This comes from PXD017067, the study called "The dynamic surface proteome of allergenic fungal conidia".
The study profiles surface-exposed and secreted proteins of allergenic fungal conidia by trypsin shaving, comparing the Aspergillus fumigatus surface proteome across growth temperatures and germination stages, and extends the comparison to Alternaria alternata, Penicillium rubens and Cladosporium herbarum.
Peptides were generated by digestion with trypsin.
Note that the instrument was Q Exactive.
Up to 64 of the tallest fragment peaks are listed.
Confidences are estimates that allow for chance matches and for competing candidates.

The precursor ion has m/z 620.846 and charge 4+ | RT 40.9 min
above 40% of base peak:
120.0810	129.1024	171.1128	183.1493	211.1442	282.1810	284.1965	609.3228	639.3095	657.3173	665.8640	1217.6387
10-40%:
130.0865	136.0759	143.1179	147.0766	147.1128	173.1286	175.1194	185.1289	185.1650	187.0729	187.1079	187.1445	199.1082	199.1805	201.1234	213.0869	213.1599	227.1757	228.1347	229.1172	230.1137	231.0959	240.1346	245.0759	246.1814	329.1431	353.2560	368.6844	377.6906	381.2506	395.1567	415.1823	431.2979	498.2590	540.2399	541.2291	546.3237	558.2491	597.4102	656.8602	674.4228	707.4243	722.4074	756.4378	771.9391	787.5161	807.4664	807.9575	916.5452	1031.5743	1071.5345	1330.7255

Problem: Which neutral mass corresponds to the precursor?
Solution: First m/z − 1.00728, then × 4: 2479.355 Da.

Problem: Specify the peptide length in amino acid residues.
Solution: 24 residues long.

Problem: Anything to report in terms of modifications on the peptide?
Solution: None.

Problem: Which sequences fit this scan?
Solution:
1) QAETAGVPLAVILGEDELKDGKVK - 0.99

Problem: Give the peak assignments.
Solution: 129.1024 -> y1-H2O+; 282.1810 -> internal-PLA; 609.3228 -> y11++; 657.3173 -> b7+; 665.8640 -> y12++; 639.3095 -> b7-H2O+; 1217.6387 -> y11+; 284.1965 -> internal-LAV; 381.2506 -> internal-VPLA; 540.2399 -> b6-H2O+; 147.1128 -> y1+; 431.2979 -> y4+; 674.4228 -> y6+; 541.2291 -> b6-NH3+; 722.4074 -> y13++; 546.3237 -> y5+; 246.1814 -> y2+; 558.2491 -> b6+; 1330.7255 -> y12+; 130.0865 -> y1-NH3+; 230.1137 -> internal-TAG; 1031.5743 -> y9+; 807.4664 -> y15++; 415.1823 -> internal-LGED; 228.1347 -> internal-AGV; 329.1431 -> b3+; 656.8602 -> y12-H2O++; 916.5452 -> y8+; 771.9391 -> y14++

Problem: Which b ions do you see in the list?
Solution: b3, b6 and b7.

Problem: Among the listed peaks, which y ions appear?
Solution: y1, y2, y4, y5, y6, y8, y9, y11, y12, y13, y14 and y15.

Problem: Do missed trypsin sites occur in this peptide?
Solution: 2, located after K19 and K22.

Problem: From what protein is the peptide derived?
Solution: Histidine--tRNA ligase, mitochondrial (CC77DRAFT_5073, A0A177E1W8, Alternaria alternata), residues 479 to 502 (shared; other genes: 1).